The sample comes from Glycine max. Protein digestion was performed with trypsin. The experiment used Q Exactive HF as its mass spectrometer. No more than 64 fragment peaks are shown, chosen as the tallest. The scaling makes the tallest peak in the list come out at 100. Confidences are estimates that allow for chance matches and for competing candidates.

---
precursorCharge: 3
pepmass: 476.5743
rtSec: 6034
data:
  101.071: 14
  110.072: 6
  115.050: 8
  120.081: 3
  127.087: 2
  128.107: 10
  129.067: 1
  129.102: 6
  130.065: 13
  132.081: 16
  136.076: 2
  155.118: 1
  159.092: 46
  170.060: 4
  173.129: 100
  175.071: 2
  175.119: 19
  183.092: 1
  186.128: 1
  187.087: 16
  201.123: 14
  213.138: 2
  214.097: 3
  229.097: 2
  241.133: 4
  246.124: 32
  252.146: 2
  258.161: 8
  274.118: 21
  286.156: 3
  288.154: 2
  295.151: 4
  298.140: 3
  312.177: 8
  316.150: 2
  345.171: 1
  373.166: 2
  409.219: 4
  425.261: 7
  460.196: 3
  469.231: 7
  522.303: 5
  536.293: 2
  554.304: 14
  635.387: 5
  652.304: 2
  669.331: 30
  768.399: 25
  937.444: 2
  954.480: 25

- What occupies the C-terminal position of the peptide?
  The residue is arginine (R).

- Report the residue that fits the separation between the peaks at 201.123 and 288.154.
  A gap of 87.031 fits serine (S), residue mass 87.032.

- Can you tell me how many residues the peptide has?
  A total of 11 residues.

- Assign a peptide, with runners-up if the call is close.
  TVSWWVDEIHR
Posterior probability: 99%

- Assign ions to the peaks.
  173.13 → a2
159.09 → Imm-W
246.12 → internal SW-CO
669.33 → y5
768.40 → y6
954.48 → y7
274.12 → internal SW
175.12 → y1
554.30 → y4
201.12 → b2
258.16 → internal WV-CO
312.18 → y2
469.23 → y7-NH3++
425.26 → y3
110.07 → Imm-H
295.15 → y2-NH3
460.20 → internal SWW
286.16 → internal WV
288.15 → b3
536.29 → y4-H2O
652.30 → y5-NH3
373.17 → internal WW
937.44 → y7-NH3
345.17 → internal WW-CO

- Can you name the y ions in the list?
  y1, y2, y3, y4, y5, y6 and y7.

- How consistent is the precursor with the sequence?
  Using the theoretical m/z of 476.5737, one obtains an error of +1.2 ppm.

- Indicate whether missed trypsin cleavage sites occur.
  Zero.